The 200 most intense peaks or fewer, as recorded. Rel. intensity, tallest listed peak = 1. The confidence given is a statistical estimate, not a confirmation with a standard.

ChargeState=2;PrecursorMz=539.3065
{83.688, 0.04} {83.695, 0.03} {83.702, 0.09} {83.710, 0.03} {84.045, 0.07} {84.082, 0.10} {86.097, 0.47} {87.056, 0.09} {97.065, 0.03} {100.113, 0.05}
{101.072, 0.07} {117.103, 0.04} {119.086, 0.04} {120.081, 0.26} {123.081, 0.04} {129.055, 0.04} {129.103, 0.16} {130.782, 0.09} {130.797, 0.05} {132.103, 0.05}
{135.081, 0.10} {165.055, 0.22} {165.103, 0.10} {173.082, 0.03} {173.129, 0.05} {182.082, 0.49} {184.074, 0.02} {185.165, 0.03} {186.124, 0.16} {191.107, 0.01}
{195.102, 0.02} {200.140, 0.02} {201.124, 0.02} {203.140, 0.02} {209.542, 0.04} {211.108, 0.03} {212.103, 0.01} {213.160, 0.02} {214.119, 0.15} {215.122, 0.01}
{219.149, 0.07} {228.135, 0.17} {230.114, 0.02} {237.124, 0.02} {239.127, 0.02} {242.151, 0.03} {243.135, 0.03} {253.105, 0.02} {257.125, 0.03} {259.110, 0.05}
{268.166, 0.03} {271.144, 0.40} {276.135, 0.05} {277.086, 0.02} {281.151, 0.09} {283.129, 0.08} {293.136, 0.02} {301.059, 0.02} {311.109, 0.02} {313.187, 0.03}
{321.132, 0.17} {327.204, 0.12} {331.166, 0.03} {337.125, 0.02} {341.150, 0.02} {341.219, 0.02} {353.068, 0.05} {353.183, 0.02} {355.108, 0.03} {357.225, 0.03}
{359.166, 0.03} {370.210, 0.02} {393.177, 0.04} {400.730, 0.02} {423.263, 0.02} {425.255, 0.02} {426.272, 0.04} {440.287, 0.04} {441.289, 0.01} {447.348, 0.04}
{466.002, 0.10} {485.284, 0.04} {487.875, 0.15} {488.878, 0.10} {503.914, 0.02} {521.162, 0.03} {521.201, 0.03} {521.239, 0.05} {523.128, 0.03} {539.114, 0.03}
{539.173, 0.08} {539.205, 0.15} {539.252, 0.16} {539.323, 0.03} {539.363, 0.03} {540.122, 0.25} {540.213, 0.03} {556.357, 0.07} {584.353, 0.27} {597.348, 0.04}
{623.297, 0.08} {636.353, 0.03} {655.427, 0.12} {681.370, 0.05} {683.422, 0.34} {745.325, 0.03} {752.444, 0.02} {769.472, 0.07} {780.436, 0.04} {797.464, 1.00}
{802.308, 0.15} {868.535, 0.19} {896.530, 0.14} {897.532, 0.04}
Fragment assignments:
m/z 182.08: y1+
m/z 281.15: y2+
m/z 201.12: b2+
m/z 357.23: b3+
m/z 485.28: b4+
m/z 584.35: b5+
m/z 683.42: b6+
m/z 797.46: b7+
m/z 896.53: b8+
m/z 780.44: b7-NH3+
m/z 173.13: a2+
m/z 556.36: a5+
m/z 655.43: a6+
m/z 769.47: a7+
m/z 868.54: a8+
m/z 313.19: VVN internal
m/z 327.20: QVV internal
m/z 84.05: Imm-Q-NH3
m/z 86.10: Imm-L/I
m/z 87.06: Imm-N
m/z 101.07: Imm-Q
m/z 897.53: b8+ iso1
Interpretation: SLRQVVNVY
Confidence: 99%
Modified residues: none | Precursor mass error: +0.6 ppm | Explained intensity: 41%

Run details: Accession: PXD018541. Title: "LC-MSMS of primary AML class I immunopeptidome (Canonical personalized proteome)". Sample from Homo sapiens. Conditions of this sample: material: leukemic blasts; clinical group: acute myeloid leukemia; extract: MHC class I peptides. Prep note: protease digestion skipped. The experiment used Q Exactive HF as its mass spectrometer.